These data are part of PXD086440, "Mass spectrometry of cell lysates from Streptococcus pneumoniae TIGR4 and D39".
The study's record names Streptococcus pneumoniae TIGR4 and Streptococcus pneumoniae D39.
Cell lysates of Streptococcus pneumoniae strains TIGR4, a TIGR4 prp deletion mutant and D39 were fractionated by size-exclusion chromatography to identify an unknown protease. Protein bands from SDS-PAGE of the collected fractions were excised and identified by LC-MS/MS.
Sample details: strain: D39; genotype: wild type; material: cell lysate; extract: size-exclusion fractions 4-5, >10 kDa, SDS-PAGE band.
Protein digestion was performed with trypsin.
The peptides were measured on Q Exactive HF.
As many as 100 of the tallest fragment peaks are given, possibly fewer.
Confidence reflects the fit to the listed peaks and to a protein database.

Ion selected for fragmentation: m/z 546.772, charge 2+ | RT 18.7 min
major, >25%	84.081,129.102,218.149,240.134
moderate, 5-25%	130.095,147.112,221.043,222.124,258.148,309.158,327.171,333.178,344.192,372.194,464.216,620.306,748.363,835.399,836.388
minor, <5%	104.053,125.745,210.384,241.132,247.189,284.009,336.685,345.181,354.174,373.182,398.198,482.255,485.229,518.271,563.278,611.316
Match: EKSGAGVMDAK
Estimated confidence: 99%
Chemical formula: C44H77N13O17S
Theoretical neutral mass: 1091.5281 Da
Bonds covered: 9 of 10
Source protein: Elongation factor Ts (tsf, Q04HW4)
Residues: 14-24
Protein's organism: Streptococcus pneumoniae
Measured neutral mass: 1091.529 Da
Ions assigned: Imm-K-NH3 84.08, Imm-M 104.05, y1-H2O 129.10, y1 147.11, y2 218.15, b2-H2O 240.13, b2 258.15, b3-H2O 327.17, y3 333.18, int KSGA 344.19, b3 345.18, y4 464.22, y10^2 482.26, y5 563.28, b7-H2O 611.32, y6 620.31, y8 748.36, y9 835.40